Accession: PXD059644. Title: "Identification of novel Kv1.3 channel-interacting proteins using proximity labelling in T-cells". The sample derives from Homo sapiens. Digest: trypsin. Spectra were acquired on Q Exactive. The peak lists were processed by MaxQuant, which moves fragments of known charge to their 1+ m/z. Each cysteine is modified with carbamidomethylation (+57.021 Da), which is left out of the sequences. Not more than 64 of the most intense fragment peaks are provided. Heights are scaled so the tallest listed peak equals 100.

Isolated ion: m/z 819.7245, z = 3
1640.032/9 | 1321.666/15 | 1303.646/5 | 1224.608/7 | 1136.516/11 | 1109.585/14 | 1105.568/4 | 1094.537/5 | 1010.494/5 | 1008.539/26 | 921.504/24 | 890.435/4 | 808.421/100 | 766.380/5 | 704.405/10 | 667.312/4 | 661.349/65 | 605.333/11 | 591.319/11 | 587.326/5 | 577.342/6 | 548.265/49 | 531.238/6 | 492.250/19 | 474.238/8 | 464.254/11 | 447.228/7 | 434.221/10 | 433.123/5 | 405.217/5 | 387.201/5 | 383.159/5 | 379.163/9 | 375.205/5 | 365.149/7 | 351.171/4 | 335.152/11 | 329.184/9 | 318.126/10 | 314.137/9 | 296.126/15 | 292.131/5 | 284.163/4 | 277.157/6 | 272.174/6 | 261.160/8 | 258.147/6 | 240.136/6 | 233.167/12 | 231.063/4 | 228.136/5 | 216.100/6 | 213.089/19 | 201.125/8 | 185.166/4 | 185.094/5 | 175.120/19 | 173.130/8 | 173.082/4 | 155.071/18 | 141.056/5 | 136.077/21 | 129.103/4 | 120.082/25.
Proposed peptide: LSGAYLVDDSDPDTSLFINVCR (prob. 99%)
Modifications: only the fixed ones; Chemical formula: C106H165N27O38S; Mass error: -0.5 ppm; Backbone bonds with an ion: 17 of 21
Fragment matches: 175.120 = y1; 335.152 = y2; 434.221 = y3; 548.265 = y4; 661.349 = y5; 808.421 = y6; 921.504 = y7; 1008.539 = y8; 1109.585 = y9; 1224.608 = y10; 1321.666 = y11; 201.125 = b2; 258.147 = b3; 329.184 = b4; 492.250 = b5; 605.333 = b6; 704.405 = b7; 1136.516 = b11; 318.126 = y2-NH3; 531.238 = y4-NH3; 1303.646 = y11-H2O; 240.136 = b3-H2O; 474.238 = b5-H2O; 587.326 = b6-H2O; 173.130 = a2; 464.254 = a5; 577.342 = a6; 185.094 = internal-DP-CO; 213.089 = internal-DP; 216.100 = internal-SGA; 228.136 = internal-IN; 231.063 = internal-DD; 233.167 = internal-LF-CO; 261.160 = internal-LF; 277.157 = internal-YL; 292.131 = internal-GAY; 296.126 = internal-PDT-H2O; 314.137 = internal-PDT; 375.205 = internal-FIN; 379.163 = internal-SGAY; 405.217 = internal-GAYL; 433.123 = internal-DDSD; 120.082 = imm(F); 136.077 = imm(Y)